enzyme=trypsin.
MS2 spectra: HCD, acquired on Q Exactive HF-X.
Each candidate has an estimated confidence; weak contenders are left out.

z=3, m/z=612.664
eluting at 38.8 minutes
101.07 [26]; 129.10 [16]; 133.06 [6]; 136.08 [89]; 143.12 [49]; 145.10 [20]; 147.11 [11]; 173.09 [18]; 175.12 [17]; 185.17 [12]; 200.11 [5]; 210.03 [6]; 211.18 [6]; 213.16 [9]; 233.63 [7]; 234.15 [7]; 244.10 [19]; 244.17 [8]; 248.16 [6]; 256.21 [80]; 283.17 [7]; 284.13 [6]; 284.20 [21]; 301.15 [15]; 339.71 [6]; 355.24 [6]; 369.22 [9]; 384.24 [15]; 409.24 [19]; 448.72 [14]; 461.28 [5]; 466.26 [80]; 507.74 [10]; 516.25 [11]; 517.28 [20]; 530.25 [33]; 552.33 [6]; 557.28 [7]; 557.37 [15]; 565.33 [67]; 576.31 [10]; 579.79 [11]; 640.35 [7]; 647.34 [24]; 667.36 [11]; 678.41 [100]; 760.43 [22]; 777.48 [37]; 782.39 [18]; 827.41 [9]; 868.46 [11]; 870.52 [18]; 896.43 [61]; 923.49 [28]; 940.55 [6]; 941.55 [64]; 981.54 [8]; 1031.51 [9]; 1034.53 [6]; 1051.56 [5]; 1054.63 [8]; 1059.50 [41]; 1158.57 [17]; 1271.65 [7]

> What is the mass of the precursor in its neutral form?
1834.970 Da, from (m/z − 1.00728) × 3.

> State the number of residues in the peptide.
Residues: 16.

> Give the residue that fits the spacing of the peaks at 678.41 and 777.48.
The step is 99.07; valine (V) has residue mass 99.07 and matches it.

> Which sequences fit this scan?
NRIPADDNYVLVGPHR (99%)

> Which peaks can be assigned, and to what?
678.41 -> y6, 136.08 -> imm. Y, 466.26 -> y4, 565.33 -> y5, 896.43 -> b8, 1059.50 -> b9, 777.48 -> y7, 530.25 -> b9++, 409.24 -> y3, 782.39 -> b7, 1158.57 -> b10, 175.12 -> y1, 384.24 -> b3, 448.72 -> b8++, 185.17 -> internal-VL-CO, 667.36 -> b6, 579.79 -> b10++, 576.31 -> y10-H2O++, 213.16 -> internal-VL, 1031.51 -> a9, 233.63 -> y4++, 1271.65 -> b11, 283.17 -> y5++, 552.33 -> b5, 339.71 -> y6++, 284.13 -> internal-PAD, 940.55 -> y8
Further peaks fit a co-eluting peptide: TAQYLADNLSK (2+), giving 147.11 -> y1, 173.09 -> b2, 234.15 -> y2, 301.15 -> b3, 461.28 -> y4, 647.34 -> y6, 760.43 -> y7, 923.49 -> y8, 1051.56 -> y9